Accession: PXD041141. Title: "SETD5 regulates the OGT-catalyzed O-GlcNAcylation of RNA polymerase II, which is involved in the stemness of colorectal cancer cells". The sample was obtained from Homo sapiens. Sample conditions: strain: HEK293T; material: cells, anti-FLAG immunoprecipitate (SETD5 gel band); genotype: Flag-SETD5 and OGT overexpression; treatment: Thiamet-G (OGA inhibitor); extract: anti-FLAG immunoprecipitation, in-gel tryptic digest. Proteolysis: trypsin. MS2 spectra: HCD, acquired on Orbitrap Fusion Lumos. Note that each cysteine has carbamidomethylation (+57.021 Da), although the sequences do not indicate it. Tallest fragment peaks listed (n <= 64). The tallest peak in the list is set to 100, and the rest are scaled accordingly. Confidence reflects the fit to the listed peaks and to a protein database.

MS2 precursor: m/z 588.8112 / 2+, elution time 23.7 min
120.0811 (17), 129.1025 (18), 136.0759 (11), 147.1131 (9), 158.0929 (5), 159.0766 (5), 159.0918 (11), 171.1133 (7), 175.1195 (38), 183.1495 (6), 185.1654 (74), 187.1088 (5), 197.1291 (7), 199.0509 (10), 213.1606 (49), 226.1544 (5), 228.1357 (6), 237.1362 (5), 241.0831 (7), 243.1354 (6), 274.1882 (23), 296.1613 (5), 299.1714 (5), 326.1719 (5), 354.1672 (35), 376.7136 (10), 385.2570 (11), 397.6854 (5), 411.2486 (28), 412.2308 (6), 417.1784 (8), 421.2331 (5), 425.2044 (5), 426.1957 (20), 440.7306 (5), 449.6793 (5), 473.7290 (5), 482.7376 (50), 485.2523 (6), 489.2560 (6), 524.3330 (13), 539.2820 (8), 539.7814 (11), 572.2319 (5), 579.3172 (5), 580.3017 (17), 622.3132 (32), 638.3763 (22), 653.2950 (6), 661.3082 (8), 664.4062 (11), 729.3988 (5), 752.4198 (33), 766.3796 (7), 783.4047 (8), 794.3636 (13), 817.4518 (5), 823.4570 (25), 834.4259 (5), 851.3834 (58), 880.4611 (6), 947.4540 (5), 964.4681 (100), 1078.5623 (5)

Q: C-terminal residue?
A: Arginine, symbol R.

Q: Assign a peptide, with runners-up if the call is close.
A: {"(-17.03)-QELANNLHVR": "99%"}

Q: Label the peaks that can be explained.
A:
175.1195: y1
354.1672: b3
752.4198: y6
411.2486: y3
823.4570: y7
274.1882: y2
638.3763: y5
580.3017: prec-NH3(2+)
524.3330: y4
376.7136: y6(2+)
766.3796: b7
241.0831: b2
653.2950: b6
412.2308: y7(2+)
326.1719: a3
158.0929: y1-NH3
299.1714: internal LAN
425.2044: b4

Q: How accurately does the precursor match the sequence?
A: The m/z should be 588.8096 in theory, so the error is +2.7 ppm.

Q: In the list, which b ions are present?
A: b2, b3, b4, b6 and b7.

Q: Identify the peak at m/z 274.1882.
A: For m/z 274.1882, the assignment is y2: the last 2 residues (VR), charge 1+.